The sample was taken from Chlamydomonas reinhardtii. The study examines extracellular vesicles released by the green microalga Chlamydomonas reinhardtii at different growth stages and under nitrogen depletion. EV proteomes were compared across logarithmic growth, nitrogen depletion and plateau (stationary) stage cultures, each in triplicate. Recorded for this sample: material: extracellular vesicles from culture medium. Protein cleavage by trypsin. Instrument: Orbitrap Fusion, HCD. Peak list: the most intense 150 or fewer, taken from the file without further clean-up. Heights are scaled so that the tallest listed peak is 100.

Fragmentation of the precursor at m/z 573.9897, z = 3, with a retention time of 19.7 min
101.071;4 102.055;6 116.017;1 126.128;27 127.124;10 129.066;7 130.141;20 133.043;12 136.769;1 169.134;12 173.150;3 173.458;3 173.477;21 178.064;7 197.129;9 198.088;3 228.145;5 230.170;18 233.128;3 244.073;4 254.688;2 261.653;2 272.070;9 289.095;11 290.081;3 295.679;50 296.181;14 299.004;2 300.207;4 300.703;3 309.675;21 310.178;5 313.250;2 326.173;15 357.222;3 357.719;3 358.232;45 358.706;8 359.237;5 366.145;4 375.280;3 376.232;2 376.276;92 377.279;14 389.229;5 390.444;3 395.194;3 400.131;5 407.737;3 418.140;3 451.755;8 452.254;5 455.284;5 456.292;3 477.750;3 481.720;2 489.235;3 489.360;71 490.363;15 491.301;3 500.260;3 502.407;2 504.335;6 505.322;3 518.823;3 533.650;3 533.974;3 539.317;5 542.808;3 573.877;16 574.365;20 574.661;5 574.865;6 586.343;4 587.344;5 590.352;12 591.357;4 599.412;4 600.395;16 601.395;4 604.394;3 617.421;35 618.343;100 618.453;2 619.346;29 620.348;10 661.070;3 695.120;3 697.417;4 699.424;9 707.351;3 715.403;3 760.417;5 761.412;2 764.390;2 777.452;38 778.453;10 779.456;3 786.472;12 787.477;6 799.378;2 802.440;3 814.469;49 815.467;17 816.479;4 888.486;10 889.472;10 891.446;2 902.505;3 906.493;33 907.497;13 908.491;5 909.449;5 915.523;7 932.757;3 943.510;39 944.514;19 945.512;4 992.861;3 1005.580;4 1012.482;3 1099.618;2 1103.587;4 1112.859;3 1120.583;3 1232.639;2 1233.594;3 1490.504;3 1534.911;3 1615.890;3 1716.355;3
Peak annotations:
376.276 → y1+ +K[+229.1629]
489.360 → y2+ +L
617.421 → y3+ +Q
777.452 → y4+ +C[+57.0215]
389.229 → y4++
906.493 → y5+ +E
358.232 → b1+ +[+229.1629]-Q
455.284 → b2+ +P
618.343 → b3+ +Y
715.403 → b4+ +P
814.469 → b5+ +V
943.510 → b6+ +E
599.412 → y3-H2O+
600.395 → y3-NH3+
300.703 → y3-NH3++
760.417 → y4-NH3+
888.486 → y5-H2O+
889.472 → y5-NH3+
542.808 → y7-H2O++
590.352 → a3+
786.472 → a5+
169.134 → internal PV-CO
197.129 → internal PV
272.070 → internal EC[+57.0215]-H2O
289.095 → internal C[+57.0215]Q
290.081 → internal EC[+57.0215]
326.173 → internal PVE
400.131 → internal EC[+57.0215]Q-H2O
418.140 → internal EC[+57.0215]Q
489.235 → internal YPVE
101.071 → Imm-Q
102.055 → Imm-E
133.043 → Imm-C(cam)
230.170 → whole tag
126.128 → reporter ion
127.124 → reporter ion
130.141 → reporter ion
359.237 → b1+ isotope
377.279 → y1+ isotope
456.292 → b2+ isotope
490.363 → y2+ isotope
591.357 → a3+ isotope
601.395 → y3-NH3+ isotope
619.346 → b3+ isotope
620.348 → b3+ 2nd isotope
778.453 → y4+ isotope
779.456 → y4+ 2nd isotope
787.477 → a5+ isotope
815.467 → b5+ isotope
907.497 → y5+ isotope
944.514 → b6+ isotope
945.512 → b6+ 2nd isotope
Candidates, best first:
#1 [+229.1629]-QPYPVEC[+57.0215]QLK[+229.1629] - 0.99
PTMs: a TMT 6/10/11-plex tag on the N-terminus, carbamidomethylation on C7 and a TMT 6/10/11-plex tag on K10
Bonds covered: 9 of 9
Protein's organism: Chlamydomonas reinhardtii
Precursor neutral mass: 1718.947 Da
Residues the ladder does not order: none